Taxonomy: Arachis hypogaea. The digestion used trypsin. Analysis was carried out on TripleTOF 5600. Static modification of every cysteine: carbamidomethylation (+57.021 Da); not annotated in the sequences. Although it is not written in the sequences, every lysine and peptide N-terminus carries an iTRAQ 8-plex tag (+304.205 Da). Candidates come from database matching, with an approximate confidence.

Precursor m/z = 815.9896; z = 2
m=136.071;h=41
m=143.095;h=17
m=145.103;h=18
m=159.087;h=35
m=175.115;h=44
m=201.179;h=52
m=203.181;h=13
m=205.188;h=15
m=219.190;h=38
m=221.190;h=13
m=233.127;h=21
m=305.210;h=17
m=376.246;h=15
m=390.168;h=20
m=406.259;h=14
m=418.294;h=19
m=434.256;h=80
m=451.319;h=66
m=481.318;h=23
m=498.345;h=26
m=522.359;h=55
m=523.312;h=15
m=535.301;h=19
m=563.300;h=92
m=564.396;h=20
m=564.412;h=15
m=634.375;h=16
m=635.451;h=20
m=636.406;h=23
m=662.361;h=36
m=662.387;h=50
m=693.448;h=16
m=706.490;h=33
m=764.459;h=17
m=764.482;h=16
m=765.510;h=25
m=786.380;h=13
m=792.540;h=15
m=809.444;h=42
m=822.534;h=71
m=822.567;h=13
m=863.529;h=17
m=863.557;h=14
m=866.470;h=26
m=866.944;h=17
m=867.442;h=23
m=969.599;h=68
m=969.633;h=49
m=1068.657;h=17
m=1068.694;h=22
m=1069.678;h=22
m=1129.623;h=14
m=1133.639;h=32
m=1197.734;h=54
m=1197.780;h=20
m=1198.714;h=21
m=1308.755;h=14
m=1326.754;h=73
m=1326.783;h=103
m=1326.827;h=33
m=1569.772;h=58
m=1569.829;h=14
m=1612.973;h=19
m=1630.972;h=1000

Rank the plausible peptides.
EEVFGPVAPLLR
P(correct): 0.99

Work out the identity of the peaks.
498.35 is y4, 765.51 is y7, 822.53 is y8, 969.60 is y9, 1068.66 is y10, 1197.73 is y11, 434.26 is b1, 563.30 is b2, 662.36 is b3, 809.44 is b4, 866.47 is b5, 1133.64 is b8, 481.32 is y4-NH3, 406.26 is a1, 535.30 is a2, 634.38 is a3, 1630.97 is p

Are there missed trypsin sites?
Count: 0.